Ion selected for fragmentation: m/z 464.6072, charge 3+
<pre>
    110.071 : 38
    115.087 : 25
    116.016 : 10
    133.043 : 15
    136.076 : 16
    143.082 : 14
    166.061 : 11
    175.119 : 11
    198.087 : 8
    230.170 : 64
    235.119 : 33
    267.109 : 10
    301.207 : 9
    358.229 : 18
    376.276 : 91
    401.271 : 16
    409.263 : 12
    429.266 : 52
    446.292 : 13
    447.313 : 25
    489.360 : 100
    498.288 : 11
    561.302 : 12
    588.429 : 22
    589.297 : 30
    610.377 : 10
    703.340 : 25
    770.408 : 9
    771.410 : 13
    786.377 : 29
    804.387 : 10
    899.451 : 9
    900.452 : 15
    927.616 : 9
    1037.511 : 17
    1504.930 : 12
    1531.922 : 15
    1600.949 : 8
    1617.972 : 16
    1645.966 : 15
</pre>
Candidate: [+229.1629]-AGAC[+57.0215]NTVIK[+229.1629]
Match probability: 99%
Other candidates: none
Chemical formula: C54[13C]8H108N14[15N]2O17S; Mass error: -0.7 ppm; Cleavages seen: 8 of 8; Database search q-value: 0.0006; Organism: Homo sapiens; Neutral mass: 1390.800 Da; Order not fixed by the main ion series: none
Fragment matches:
mz,ion
133.043,immonium C(cam)
230.170,whole tag
301.207,b(1)
358.229,b(2)
376.276,y(1)
401.271,a(3)
429.266,b(3)
489.360,y(2)
561.302,a(4)
588.429,y(3)
589.297,b(4)
703.340,b(5)
786.377,b(6)-H2O
804.387,b(6)

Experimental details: The biological material was derived from Homo sapiens. Conditions of this sample: material: esophageal biopsy; multiplexed: Barrett's esophagus, paired adjacent normal and non-Barrett's control biopsies. Enzymatic digestion was performed using trypsin. Note that the instrument was Q Exactive HF-X. Multiply charged fragments may be listed at their singly charged m/z, since the data were charge-deconvoluted.